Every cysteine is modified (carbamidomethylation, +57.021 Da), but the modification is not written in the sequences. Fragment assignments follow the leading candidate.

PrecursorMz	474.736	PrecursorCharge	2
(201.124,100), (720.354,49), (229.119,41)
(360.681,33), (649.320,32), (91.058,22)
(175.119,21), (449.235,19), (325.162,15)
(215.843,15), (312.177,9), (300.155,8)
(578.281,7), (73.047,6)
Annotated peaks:
* 175.119 = y1
* 201.124 = a2
* 229.119 = b2
* 300.155 = b3
* 312.177 = y2
* 325.162 = y5^2+
* 360.681 = y6^2+
* 449.235 = y3
* 578.281 = y4
* 649.320 = y5
* 720.354 = y6
Leading candidate: DLAAEHHR (very high, 99%)
Modifications: none
Formula: C39H61N15O13
Calculated monoisotopic mass: 947.4573 Da
Matched intensity: 89%
Bond coverage: 6 of 7
Protein: VOC domain-containing protein (FRAAL3816, Q0RJ54)
Residues: 78-85
Neutral mass: 947.457 Da
Residues whose order the peaks leave open: D1-L2

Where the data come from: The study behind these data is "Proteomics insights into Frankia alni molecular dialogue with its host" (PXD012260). This sample is of Frankia alni ACN14a origin. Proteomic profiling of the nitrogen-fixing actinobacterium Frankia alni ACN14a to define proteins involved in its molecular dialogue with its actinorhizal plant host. Conditions of this sample: strain: ACN14a. Proteins were cut into peptides with trypsin. Acquisition instrument: Q Exactive.